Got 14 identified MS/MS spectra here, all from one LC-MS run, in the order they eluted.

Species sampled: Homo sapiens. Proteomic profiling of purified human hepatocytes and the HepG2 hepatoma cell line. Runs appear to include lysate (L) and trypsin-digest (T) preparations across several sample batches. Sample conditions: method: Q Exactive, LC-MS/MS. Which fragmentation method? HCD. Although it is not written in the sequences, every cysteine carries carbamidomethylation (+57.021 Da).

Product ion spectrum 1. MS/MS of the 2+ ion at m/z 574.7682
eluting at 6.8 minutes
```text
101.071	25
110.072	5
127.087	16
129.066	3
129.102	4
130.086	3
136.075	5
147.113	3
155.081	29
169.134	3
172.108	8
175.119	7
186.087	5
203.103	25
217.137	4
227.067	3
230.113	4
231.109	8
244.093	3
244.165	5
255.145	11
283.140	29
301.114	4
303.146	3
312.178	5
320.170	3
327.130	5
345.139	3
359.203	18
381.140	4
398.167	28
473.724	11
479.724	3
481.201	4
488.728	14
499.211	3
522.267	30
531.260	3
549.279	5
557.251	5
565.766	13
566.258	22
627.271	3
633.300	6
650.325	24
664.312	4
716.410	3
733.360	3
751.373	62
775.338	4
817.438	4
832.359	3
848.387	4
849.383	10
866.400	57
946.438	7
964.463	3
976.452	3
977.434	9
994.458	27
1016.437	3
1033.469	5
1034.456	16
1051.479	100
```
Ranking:
1) PGQDTQYRPS - 0.99
Error: -3.4 ppm | From protein: Dimethylglycine dehydrogenase, mitochondrial (DMGDH, Q9UI17) | Observed mass: 1147.522 Da
Peaks accounted for:
- y2, 203.103
- y3, 359.203
- y4, 522.267
- y5, 650.325
- y6, 751.373
- y7, 866.400
- y8, 994.458
- y9, 1051.479
- b2, 155.081
- b3, 283.140
- b4, 398.167
- b5, 499.211
- b6, 627.271
- b8, 946.438
- b8++, 473.724
- y5-NH3, 633.300
- y6-H2O, 733.360
- y7-H2O, 848.387
- y8-H2O, 976.452
- y8-NH3, 977.434
- y8-H2O++, 488.728
- y9-H2O, 1033.469
- y9-NH3, 1034.456
- b4-NH3, 381.140
- b5-H2O, 481.201
- a2, 127.087
- a3, 255.145
- prec-H2O++, 565.766
- prec-NH3++, 566.258
- GQ internal, 186.087
- TQ internal, 230.113
- QD internal, 244.093
- GQD internal, 301.114
- YR internal, 320.170
- QDT-H2O internal, 327.130
- QDT internal, 345.139
- TQYR internal, 549.279
- Imm-Q, 101.071
- Imm-Y, 136.075

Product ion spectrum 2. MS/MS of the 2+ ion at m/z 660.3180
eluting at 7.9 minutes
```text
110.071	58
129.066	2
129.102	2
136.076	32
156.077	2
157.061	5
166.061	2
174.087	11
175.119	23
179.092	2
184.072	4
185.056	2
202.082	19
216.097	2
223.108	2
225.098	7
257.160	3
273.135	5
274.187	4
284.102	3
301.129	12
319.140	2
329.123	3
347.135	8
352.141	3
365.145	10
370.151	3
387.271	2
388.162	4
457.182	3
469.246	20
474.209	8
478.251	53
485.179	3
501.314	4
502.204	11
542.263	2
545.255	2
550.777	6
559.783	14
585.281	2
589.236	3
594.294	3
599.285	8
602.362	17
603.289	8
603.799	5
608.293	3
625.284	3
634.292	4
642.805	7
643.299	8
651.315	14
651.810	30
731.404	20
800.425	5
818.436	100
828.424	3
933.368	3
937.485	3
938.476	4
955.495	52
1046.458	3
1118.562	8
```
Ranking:
1) NSYHSETNIVR - 0.99
Error: -3.9 ppm | From protein: Glycine dehydrogenase (decarboxylating), mitochondrial (GLDC, P23378) | Observed mass: 1318.621 Da
Peaks accounted for:
- y1, 175.119
- y2, 274.187
- y3, 387.271
- y4, 501.314
- y5, 602.362
- y6, 731.404
- y7, 818.436
- y8, 955.495
- y8++, 478.251
- y9, 1118.562
- y9++, 559.783
- b2, 202.082
- b3, 365.145
- b4, 502.204
- b5, 589.236
- b8, 933.368
- b9, 1046.458
- y2-NH3, 257.160
- y7-H2O, 800.425
- y8-H2O, 937.485
- y8-NH3, 938.476
- y8-H2O++, 469.246
- y9-H2O++, 550.777
- y10-H2O++, 594.294
- b2-H2O, 184.072
- b2-NH3, 185.056
- b3-H2O, 347.135
- b4-NH3, 485.179
- a2, 174.087
- a4, 474.209
- prec-H2O++, 651.315
- prec-NH3++, 651.810
- TN internal, 216.097
- HS internal, 225.098
- YH-CO internal, 273.135
- YH internal, 301.129
- SYH-H2O internal, 370.151
- SYH internal, 388.162
- Imm-H, 110.071
- Imm-Y, 136.076

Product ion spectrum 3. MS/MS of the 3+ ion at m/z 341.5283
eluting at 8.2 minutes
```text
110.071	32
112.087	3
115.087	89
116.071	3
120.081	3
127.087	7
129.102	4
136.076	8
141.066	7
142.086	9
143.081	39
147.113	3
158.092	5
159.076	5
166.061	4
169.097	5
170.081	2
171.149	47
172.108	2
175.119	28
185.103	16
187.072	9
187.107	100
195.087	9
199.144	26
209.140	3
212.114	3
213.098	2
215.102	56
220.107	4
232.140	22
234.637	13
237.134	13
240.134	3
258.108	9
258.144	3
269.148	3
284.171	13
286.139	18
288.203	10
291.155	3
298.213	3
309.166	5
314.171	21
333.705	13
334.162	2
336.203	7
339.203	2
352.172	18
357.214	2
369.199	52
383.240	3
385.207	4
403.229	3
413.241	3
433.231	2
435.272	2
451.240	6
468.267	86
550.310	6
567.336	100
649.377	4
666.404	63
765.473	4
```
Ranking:
1) AADVVVVHGR - 0.99
Error: -3.7 ppm | From protein: 3-ketoacyl-CoA thiolase, peroxisomal (ACAA1, P09110) | Observed mass: 1021.563 Da
Peaks accounted for:
- y1, 175.119
- y2, 232.140
- y3, 369.199
- y3++, 185.103
- y4, 468.267
- y4++, 234.637
- y5, 567.336
- y5++, 284.171
- y6, 666.404
- y6++, 333.705
- y7, 765.473
- y7++, 383.240
- b2, 143.081
- b3, 258.108
- y1-NH3, 158.092
- y3-NH3, 352.172
- y4-NH3, 451.240
- y5-NH3, 550.310
- y6-NH3, 649.377
- a2, 115.087
- AD-CO internal, 159.076
- VV-CO internal, 171.149
- AD internal, 187.072
- DV-CO internal, 187.107
- HG internal, 195.087
- VV internal, 199.144
- VH-CO internal, 209.140
- DV internal, 215.102
- VH internal, 237.134
- ADV internal, 286.139
- VVV internal, 298.213
- DVV internal, 314.171
- VVH internal, 336.203
- ADVV internal, 385.207
- DVVV internal, 413.241
- VVVH internal, 435.272
- Imm-H, 110.071
- Imm-R-NH3, 112.087

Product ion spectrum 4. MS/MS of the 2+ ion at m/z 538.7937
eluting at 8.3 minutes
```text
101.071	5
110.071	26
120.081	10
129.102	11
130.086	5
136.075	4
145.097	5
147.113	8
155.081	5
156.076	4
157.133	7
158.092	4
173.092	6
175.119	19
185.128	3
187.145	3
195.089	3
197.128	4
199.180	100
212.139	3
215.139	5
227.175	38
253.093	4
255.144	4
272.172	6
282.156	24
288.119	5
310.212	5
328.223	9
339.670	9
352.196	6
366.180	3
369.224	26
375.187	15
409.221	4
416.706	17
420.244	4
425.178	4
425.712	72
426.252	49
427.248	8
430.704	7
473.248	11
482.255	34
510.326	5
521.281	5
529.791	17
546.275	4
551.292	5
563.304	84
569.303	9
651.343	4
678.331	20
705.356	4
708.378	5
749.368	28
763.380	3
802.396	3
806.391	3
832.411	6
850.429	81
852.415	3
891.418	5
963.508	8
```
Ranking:
1) LLTADHGPPR - 0.99
Error: -4.3 ppm | From protein: UPF0598 protein C8orf82 (C8orf82, Q6P1X6) | Observed mass: 1075.573 Da
Peaks accounted for:
- y1, 175.119
- y2, 272.172
- y3, 369.224
- y5, 563.304
- y5++, 282.156
- y6, 678.331
- y6++, 339.670
- y7, 749.368
- y7++, 375.187
- y8++, 425.712
- y9, 963.508
- y9++, 482.255
- b2, 227.175
- b3, 328.223
- b6, 651.343
- y1-NH3, 158.092
- y2-NH3, 255.144
- y3-NH3, 352.196
- y4-NH3, 409.221
- y5-NH3, 546.275
- y7-H2O++, 366.180
- y8-H2O, 832.411
- y8-H2O++, 416.706
- y9-H2O++, 473.248
- b3-H2O, 310.212
- a2, 199.180
- prec-H2O++, 529.791
- TA-CO internal, 145.097
- GP internal, 155.081
- TA internal, 173.092
- LT-CO internal, 187.145
- HG internal, 195.089
- LT-H2O internal, 197.128
- LT internal, 215.139
- DH internal, 253.093
- TAD internal, 288.119
- TADH internal, 425.178
- Imm-H, 110.071

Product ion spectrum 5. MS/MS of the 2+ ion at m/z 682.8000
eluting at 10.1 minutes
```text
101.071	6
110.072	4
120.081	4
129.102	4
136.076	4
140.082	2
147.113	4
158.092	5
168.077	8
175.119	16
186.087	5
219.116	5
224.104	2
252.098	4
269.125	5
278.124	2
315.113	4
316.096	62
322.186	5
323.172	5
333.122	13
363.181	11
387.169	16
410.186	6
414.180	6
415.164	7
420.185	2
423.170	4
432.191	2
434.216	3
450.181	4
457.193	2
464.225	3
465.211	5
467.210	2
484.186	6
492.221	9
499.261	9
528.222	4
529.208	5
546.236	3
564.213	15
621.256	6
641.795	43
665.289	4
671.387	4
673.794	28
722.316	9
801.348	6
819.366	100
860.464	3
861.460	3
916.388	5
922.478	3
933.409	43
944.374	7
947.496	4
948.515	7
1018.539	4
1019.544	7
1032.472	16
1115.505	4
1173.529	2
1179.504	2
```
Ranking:
1) QGM(+15.99)VNPTEEGMR - 0.99
Error: -0.4 ppm | From protein: Cytochrome P450 4F2 (CYP4F2, P78329) | Observed mass: 1363.585 Da
Peaks accounted for:
- y1, 175.119
- y3, 363.181
- y4, 492.221
- y6, 722.316
- y7, 819.366
- y7++, 410.186
- y8, 933.409
- y8++, 467.210
- y9, 1032.472
- y10, 1179.504
- b2, 186.087
- b3, 333.122
- b4, 432.191
- b5, 546.236
- y7-H2O, 801.348
- y8-NH3, 916.388
- b2-H2O, 168.077
- b3-CH4SO, 269.125
- b3-H2O, 315.113
- b3-NH3, 316.096
- b4-H2O, 414.180
- b4-NH3, 415.164
- b5-H2O, 528.222
- b5-NH3, 529.208
- a1, 101.071
- a2, 158.092
- prec-H2O++, 673.794
- PTEE internal, 457.193

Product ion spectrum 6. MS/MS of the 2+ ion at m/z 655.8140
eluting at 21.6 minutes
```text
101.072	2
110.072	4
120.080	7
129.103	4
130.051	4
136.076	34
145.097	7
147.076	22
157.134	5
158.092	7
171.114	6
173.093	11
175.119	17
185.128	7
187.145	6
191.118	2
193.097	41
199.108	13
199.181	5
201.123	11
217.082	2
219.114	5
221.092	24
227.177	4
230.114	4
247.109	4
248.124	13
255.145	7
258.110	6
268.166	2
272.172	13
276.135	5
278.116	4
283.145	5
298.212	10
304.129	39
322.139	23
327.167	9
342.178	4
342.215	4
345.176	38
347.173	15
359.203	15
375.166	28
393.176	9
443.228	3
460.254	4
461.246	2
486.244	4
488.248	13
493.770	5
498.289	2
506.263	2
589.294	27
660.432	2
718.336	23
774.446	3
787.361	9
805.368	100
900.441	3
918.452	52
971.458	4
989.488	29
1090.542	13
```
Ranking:
1) GYTALSETESPR - 0.99
Error: -1.2 ppm | From protein: Sulfotransferase 2A1 (SULT2A1, Q06520) | Observed mass: 1309.613 Da
Peaks accounted for:
- y1, 175.119
- y2, 272.172
- y3, 359.203
- y4, 488.248
- y5, 589.294
- y6, 718.336
- y7, 805.368
- y8, 918.452
- y9, 989.488
- y10, 1090.542
- b2, 221.092
- b3, 322.139
- b4, 393.176
- b5, 506.263
- y1-NH3, 158.092
- y2-NH3, 255.145
- y3-NH3, 342.178
- y7-H2O, 787.361
- y8-H2O, 900.441
- y9-H2O++, 486.244
- b3-H2O, 304.129
- b4-H2O, 375.166
- a2, 193.097
- TA-CO internal, 145.097
- AL-CO internal, 157.134
- TA internal, 173.093
- AL internal, 185.128
- LS internal, 201.123
- SE internal, 217.082
- Imm-Y, 136.076

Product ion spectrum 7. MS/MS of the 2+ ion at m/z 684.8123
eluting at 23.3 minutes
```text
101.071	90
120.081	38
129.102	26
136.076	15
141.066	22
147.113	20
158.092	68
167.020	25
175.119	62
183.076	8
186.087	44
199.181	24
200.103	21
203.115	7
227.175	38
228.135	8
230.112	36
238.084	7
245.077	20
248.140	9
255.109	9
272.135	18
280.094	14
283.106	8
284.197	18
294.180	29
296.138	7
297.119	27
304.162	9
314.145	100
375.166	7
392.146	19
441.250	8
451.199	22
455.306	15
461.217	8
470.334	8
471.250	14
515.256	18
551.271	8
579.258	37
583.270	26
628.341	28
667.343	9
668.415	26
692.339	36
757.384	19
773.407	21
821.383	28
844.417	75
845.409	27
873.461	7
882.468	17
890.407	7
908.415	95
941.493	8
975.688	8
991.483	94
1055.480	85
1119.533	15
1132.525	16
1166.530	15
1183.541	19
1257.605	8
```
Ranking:
1) NAQFSEIQM(+15.99)ER - 0.99
Error: -2.9 ppm | From protein: Thiol S-methyltransferase TMT1B (TMT1B, Q6UX53) | Observed mass: 1367.610 Da
Peaks accounted for:
- y1, 175.119
- y2, 304.162
- y3, 451.199
- y4, 579.258
- y5, 692.339
- y6, 821.383
- y7, 908.415
- y8, 1055.480
- y9, 1183.541
- b2, 186.087
- b3, 314.145
- b4, 461.217
- y4-CH4SO, 515.256
- y5-CH4SO, 628.341
- y6-CH4SO, 757.384
- y7-CH4SO, 844.417
- y7-H2O, 890.407
- y8-CH4SO, 991.483
- y9-H2O++, 583.270
- b3-H2O, 296.138
- b3-NH3, 297.119
- a2, 158.092
- AQ internal, 200.103
- Imm-Q, 101.071
- Imm-F, 120.081

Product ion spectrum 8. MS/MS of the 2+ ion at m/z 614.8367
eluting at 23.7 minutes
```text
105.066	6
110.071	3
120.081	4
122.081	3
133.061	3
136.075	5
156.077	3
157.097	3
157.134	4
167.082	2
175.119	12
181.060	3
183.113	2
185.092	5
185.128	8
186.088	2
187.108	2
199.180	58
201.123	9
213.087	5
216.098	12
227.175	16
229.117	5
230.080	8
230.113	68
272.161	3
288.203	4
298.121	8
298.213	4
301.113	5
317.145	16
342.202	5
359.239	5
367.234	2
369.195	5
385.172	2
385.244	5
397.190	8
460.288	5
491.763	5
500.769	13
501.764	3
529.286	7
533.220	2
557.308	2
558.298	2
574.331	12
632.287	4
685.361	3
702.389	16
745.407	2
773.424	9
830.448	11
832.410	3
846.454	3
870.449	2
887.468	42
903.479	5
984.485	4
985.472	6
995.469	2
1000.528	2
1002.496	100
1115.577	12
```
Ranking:
1) ILDGGAQNTALR - 0.99
Error: +1.4 ppm | From protein: Peroxisomal acyl-coenzyme A oxidase 2 (ACOX2, Q99424) | Observed mass: 1227.659 Da
Peaks accounted for:
- y1, 175.119
- y2, 288.203
- y3, 359.239
- y4, 460.288
- y5, 574.331
- y6, 702.389
- y7, 773.424
- y8, 830.448
- y9, 887.468
- y10, 1002.496
- y11, 1115.577
- y11++, 558.298
- b2, 227.175
- b3, 342.202
- y5-NH3, 557.308
- y6-NH3, 685.361
- y9-NH3, 870.449
- y10-H2O, 984.485
- y10-NH3, 985.472
- a2, 199.180
- AL-CO internal, 157.134
- AL internal, 185.128
- GGA internal, 186.088
- LD-CO internal, 201.123
- NT internal, 216.098
- LD internal, 229.117
- DGGA internal, 301.113

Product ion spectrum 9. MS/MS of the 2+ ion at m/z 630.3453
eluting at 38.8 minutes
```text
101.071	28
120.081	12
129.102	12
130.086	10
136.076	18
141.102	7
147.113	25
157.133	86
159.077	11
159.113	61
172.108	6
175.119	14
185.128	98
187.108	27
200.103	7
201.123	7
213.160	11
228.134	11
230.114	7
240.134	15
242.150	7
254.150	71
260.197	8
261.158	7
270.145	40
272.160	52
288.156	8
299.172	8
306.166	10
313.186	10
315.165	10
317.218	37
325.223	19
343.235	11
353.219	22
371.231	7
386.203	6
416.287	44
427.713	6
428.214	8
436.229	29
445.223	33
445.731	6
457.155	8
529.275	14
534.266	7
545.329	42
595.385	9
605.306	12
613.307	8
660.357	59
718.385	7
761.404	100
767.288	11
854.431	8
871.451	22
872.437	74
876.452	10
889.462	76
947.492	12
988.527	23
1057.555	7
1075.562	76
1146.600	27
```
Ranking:
1) IASVQTN(+0.98)EVGLK - 0.99
Error: -0.7 ppm | From protein: Carbamoyl-phosphate synthase [ammonia], mitochondrial (CPS1, P31327) | Observed mass: 1258.676 Da
Peaks accounted for:
- y1, 147.113
- y2, 260.197
- y3, 317.218
- y4, 416.287
- y5, 545.329
- y6, 660.357
- y7, 761.404
- y8, 889.462
- y9, 988.527
- y10, 1075.562
- y11, 1146.600
- b2, 185.128
- b3, 272.160
- b4, 371.231
- y1-H2O, 129.102
- y1-NH3, 130.086
- y8-H2O, 871.451
- y8-NH3, 872.437
- y8-H2O++, 436.229
- y10-H2O, 1057.555
- y10-H2O++, 529.275
- b3-H2O, 254.150
- b4-H2O, 353.219
- a2, 157.133
- a4, 343.235
- AS internal, 159.077
- SV-CO internal, 159.113
- SV internal, 187.108
- VQ internal, 228.134
- QT internal, 230.114
- SVQ internal, 315.165
- ASVQ internal, 386.203
- Imm-Q, 101.071

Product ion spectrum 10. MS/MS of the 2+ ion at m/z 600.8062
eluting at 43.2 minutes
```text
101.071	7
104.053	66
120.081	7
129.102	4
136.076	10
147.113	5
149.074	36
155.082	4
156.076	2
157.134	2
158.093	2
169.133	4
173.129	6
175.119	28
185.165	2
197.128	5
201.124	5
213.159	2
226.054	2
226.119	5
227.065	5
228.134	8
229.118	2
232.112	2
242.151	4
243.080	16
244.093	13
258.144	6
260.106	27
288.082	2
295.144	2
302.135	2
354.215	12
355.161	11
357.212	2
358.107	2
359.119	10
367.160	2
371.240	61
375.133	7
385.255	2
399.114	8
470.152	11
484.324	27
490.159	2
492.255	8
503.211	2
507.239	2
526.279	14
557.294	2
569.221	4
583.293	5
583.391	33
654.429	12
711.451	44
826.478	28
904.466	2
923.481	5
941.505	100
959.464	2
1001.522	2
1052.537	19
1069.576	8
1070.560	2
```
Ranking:
1) MQDN(+0.98)GAVIPVR - 0.99
Error: +0.8 ppm | From protein: S-adenosylmethionine synthase isoform type-1 (MAT1A, Q00266) | Observed mass: 1199.598 Da
Peaks accounted for:
- y1, 175.119
- y3, 371.240
- y4, 484.324
- y5, 583.391
- y6, 654.429
- y7, 711.451
- y8, 826.478
- y9, 941.505
- b2, 260.106
- b3, 375.133
- b4, 490.159
- y1-NH3, 158.093
- y3-NH3, 354.215
- y10-NH3, 1052.537
- y10-H2O++, 526.279
- b2-NH3, 243.080
- b3-NH3, 358.107
- a2, 232.112
- PV-CO internal, 169.133
- VI-CO internal, 185.165
- PV internal, 197.128
- VI internal, 213.159
- GAV internal, 228.134
- QD internal, 244.093
- DN(+0.98)G internal, 288.082
- QDN(+0.98) internal, 359.119
- Imm-Q, 101.071
- Imm-M, 104.053

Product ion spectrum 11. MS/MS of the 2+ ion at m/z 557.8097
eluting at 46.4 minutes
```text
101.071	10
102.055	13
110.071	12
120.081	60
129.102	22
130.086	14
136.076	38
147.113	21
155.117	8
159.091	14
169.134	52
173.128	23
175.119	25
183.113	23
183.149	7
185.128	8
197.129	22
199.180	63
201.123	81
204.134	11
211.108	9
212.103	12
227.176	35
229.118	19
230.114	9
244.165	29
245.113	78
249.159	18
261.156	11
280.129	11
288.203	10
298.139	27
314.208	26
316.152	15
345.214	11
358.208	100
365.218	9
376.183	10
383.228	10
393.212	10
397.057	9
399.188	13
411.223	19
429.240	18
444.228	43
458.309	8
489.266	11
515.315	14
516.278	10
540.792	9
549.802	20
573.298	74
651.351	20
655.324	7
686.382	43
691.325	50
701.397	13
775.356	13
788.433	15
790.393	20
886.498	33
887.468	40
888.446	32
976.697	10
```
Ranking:
1) EVSLLGSAPGGK - 0.99
Error: +1.7 ppm | From protein: Aldehyde oxidase (AOX1, Q06278) | Observed mass: 1113.605 Da
Peaks accounted for:
- y1, 147.113
- y2, 204.134
- y3, 261.156
- y4, 358.208
- y6, 516.278
- y7, 573.298
- y10, 886.498
- b2, 229.118
- b3, 316.152
- b4, 429.240
- y1-H2O, 129.102
- y1-NH3, 130.086
- b2-H2O, 211.108
- b3-H2O, 298.139
- b4-H2O, 411.223
- a1, 102.055
- a2, 201.123
- PGG internal, 212.103
- SLL internal, 314.208

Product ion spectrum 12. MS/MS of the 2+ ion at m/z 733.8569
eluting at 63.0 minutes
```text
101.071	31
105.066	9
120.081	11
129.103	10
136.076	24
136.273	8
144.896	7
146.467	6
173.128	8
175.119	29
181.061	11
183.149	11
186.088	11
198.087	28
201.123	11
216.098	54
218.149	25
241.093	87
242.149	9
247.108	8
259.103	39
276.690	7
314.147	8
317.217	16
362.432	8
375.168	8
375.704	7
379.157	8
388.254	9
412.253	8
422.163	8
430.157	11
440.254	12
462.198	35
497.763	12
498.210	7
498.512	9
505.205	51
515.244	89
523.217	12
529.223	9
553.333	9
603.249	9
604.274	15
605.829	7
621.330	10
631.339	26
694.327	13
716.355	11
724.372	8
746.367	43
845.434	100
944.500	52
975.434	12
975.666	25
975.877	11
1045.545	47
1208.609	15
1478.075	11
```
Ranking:
1) (+43.01)-SQYTVVDENAVAK - 0.99
Error: -3.8 ppm | Observed mass: 1465.699 Da
Peaks accounted for:
- y2, 218.149
- y3, 317.217
- y4, 388.254
- y6, 631.339
- y7, 746.367
- y8, 845.434
- y9, 944.500
- y10, 1045.545
- y11, 1208.609
- b2, 259.103
- b3, 422.163
- b4, 523.217
- y1-H2O, 129.103
- y2-NH3, 201.123
- b2-H2O, 241.093
- b4-H2O, 505.205
- b5-H2O, 604.274
- NA internal, 186.088
- AVA internal, 242.149
- DENA internal, 430.157
- Imm-Q, 101.071
- Imm-Y, 136.076

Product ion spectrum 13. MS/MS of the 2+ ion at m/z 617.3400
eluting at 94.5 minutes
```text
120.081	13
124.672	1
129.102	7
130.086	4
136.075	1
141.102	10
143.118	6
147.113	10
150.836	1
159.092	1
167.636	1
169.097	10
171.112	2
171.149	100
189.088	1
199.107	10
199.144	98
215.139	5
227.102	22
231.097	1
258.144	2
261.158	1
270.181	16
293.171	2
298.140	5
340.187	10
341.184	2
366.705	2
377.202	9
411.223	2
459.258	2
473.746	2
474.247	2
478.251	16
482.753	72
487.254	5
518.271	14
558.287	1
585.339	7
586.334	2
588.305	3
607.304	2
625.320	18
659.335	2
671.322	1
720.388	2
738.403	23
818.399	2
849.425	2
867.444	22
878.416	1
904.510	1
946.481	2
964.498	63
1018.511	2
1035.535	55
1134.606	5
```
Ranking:
1) VVAPELFTTEK - 0.99
Error: +0.2 ppm | From protein: Glycogen debranching enzyme (AGL, P35573) | Observed mass: 1232.665 Da
Peaks accounted for:
- y1, 147.113
- y3, 377.202
- y4, 478.251
- y5, 625.320
- y6, 738.403
- y7, 867.444
- y8, 964.498
- y8++, 482.753
- y9, 1035.535
- y9++, 518.271
- y10, 1134.606
- b2, 199.144
- b3, 270.181
- y1-H2O, 129.102
- y1-NH3, 130.086
- y2-H2O, 258.144
- y5-H2O, 607.304
- y6-H2O, 720.388
- y8-H2O, 946.481
- y8-H2O++, 473.746
- y9-NH3, 1018.511
- a2, 171.149
- AP-CO internal, 141.102
- VA-CO internal, 143.118
- AP internal, 169.097
- VA internal, 171.112
- PE-CO internal, 199.107
- PE internal, 227.102
- TE internal, 231.097
- LF internal, 261.158
- APE internal, 298.140
- PEL internal, 340.187
- APEL internal, 411.223
- PELF internal, 487.254
- PELFT internal, 588.305
- Imm-F, 120.081
- y8-H2O++ M+1, 474.247

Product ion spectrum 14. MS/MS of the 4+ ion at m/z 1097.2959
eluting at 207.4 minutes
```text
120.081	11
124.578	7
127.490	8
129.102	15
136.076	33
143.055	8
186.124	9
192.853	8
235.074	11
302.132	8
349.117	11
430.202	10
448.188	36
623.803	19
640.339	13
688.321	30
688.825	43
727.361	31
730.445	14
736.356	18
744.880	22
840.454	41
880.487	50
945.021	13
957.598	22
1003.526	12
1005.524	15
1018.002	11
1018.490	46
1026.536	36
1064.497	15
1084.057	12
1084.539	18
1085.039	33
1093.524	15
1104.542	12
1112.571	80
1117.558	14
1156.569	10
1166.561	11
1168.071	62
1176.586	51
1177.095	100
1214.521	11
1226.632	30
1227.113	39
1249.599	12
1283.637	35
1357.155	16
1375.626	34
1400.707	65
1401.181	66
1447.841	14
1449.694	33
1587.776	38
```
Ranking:
1) GRESPLSLYNEELVSM(+15.99)NVQGDYEPTDATGFININSLRLK - 0.90
Error: +1.4 ppm | From protein: Argininosuccinate synthase (ASS1, P00966) | Observed mass: 4385.154 Da
Peaks accounted for:
- y6, 730.445
- y8, 957.598
- y16++, 880.487
- y17++, 945.021
- y18++, 1026.536
- y19++, 1084.057
- y20++, 1112.571
- y21++, 1176.586
- y26++, 1449.694
- b4, 430.202
- b6, 640.339
- b7, 727.361
- b8, 840.454
- b9, 1003.526
- b10, 1117.558
- b11++, 623.803
- b12, 1375.626
- b12++, 688.321
- b13++, 744.880
- b14, 1587.776
- b18++, 1018.002
- b22++, 1249.599
- y1-H2O, 129.102
- y21-NH3++, 1168.071
- b13-NH3++, 736.356
- SM(+15.99) internal, 235.074
- SM(+15.99)N internal, 349.117
- VSM(+15.99)N internal, 448.188
- Imm-F, 120.081
- Imm-Y, 136.076
- b12++ M+1, 688.825
- y21++ M+1, 1177.095